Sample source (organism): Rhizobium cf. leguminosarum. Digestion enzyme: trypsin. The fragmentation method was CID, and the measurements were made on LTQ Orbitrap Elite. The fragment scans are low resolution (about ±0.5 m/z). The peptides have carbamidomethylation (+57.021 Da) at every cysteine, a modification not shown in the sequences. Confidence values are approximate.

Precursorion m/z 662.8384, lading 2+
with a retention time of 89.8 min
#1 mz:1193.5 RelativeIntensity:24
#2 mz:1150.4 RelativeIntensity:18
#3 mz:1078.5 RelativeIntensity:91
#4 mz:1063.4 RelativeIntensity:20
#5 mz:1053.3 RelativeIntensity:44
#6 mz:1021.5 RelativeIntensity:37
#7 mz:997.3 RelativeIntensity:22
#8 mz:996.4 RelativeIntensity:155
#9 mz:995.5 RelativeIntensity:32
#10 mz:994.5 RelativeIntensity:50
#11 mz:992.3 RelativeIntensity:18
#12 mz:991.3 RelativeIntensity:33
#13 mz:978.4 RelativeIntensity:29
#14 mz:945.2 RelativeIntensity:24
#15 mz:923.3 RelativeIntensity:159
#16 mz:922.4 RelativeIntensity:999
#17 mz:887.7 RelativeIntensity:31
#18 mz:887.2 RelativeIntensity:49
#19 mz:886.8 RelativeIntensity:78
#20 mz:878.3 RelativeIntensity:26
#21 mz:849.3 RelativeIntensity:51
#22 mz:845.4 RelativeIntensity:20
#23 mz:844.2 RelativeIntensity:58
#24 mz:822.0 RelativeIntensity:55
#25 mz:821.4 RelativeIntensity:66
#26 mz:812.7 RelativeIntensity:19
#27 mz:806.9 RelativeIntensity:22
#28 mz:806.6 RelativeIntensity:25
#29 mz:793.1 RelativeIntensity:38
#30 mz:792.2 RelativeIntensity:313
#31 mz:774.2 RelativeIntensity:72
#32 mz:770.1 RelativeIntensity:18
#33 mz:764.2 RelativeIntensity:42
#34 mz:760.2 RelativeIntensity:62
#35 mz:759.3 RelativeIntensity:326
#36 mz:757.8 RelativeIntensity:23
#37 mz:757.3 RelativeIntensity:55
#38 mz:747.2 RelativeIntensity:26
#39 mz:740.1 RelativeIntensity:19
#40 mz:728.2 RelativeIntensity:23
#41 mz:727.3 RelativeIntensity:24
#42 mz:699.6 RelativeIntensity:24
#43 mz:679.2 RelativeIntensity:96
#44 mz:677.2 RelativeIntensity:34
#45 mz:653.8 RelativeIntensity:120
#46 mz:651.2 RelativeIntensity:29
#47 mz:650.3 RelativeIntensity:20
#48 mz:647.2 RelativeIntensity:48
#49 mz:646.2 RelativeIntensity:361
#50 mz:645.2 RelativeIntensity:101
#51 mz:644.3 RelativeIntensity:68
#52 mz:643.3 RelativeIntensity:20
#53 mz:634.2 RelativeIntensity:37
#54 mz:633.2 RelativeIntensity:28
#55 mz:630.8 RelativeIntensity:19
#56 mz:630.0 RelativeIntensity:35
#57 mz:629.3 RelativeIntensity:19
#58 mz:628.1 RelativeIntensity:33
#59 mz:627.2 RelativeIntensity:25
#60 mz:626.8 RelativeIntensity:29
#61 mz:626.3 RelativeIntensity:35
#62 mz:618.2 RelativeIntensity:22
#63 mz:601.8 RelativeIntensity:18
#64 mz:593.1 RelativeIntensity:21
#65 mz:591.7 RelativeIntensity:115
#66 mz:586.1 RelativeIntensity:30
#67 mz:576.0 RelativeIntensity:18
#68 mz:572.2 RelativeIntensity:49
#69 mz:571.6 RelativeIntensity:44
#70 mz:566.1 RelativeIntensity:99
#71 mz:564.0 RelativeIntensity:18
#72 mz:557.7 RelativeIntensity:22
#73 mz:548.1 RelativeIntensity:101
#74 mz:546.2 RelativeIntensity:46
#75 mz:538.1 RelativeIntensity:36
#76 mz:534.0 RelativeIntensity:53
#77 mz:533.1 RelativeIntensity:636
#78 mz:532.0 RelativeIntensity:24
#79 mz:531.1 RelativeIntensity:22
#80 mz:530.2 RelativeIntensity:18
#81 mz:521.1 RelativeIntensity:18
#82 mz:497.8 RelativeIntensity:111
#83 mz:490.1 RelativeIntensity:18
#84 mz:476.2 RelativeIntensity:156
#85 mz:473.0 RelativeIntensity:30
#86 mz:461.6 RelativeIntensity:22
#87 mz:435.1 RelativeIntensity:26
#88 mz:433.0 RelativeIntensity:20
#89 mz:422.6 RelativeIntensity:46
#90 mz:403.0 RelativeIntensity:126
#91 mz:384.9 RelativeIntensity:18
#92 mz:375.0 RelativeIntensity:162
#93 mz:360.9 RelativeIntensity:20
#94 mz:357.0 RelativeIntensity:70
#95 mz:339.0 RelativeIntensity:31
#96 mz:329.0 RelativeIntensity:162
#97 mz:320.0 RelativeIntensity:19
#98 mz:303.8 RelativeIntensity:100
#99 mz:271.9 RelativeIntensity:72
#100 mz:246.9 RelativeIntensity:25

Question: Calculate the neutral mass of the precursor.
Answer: 1323.662 Da, which is the difference m/z − 1.00728 multiplied by 2.

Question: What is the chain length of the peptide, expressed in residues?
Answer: 12 amino acid residues.

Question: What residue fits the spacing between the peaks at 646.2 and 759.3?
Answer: Measured gap 113.1 versus residue mass 113.1: a match to leucine or isoleucine (L/I).

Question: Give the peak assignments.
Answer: {"922.4": "y8", "533.1": "y5", "646.2": "y6", "759.3": "y7", "792.2": "b7", "375.0": "a4", "329.0": "y3", "923.3": "y8 M+1", "476.2": "y4", "996.4": "b9", "403.0": "b4", "653.8": "p-H2O²⁺", "548.1": "b5-H2O", "303.8": "b3", "566.1": "b5", "679.2": "b6", "1078.5": "y10", "774.2": "b7-H2O", "760.2": "y7 M+1", "534.0": "y5 M+1", "849.3": "b8", "647.2": "y6 M+1", "1053.3": "b10", "764.2": "a7", "793.1": "b7 M+1", "1021.5": "y9", "538.1": "a5", "978.4": "b9-H2O", "651.2": "a6", "246.9": "b2", "1193.5": "y11", "997.3": "b9 M+1", "461.6": "y8²⁺", "1150.4": "b11"}

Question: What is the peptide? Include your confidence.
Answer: MDGVYLLGFGPR (confidence 99%)

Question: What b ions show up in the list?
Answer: b2, b3, b4, b5, b6, b7, b8, b9, b10 and b11.